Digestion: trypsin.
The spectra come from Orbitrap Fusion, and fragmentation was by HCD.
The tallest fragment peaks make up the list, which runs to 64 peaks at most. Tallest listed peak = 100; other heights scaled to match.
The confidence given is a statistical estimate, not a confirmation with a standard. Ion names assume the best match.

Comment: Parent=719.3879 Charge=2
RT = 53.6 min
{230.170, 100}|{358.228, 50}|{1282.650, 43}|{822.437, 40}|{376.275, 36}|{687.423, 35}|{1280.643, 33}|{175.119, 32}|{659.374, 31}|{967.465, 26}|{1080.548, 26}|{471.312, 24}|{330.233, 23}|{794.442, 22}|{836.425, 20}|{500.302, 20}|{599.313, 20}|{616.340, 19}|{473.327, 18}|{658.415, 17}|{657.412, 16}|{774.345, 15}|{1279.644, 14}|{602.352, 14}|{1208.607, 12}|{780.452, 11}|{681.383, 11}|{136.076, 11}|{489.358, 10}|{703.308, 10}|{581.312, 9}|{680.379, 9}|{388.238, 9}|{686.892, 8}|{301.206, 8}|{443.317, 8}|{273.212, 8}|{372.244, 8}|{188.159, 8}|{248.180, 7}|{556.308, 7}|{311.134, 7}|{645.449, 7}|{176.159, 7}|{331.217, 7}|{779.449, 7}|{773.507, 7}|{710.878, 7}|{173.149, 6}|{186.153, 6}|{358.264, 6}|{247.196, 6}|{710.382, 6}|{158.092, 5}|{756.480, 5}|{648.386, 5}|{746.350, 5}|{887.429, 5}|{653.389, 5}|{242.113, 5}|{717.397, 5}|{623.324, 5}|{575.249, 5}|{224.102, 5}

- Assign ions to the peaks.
  m/z 136.076: Imm-Y
m/z 158.092: y(1)-NH3+
m/z 175.119: y(1)+
m/z 224.102: PGS-H2O internal
m/z 230.170: tag ion
m/z 242.113: PGS internal
m/z 330.233: a(1)+
m/z 358.228: b(1)+
m/z 443.317: a(2)+
m/z 471.312: b(2)+
m/z 599.313: y(6)-NH3+
m/z 602.352: b(3)+
m/z 616.340: y(6)+
m/z 659.374: b(4)+
m/z 710.382: p-H2O++
m/z 710.878: p-NH3++
m/z 794.442: a(5)+
m/z 822.437: b(5)+
m/z 836.425: y(8)+
m/z 967.465: y(9)+
m/z 1080.548: y(10)+

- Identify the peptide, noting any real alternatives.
  - (tmt)-QIMGYPGSSIR (confidence 99%)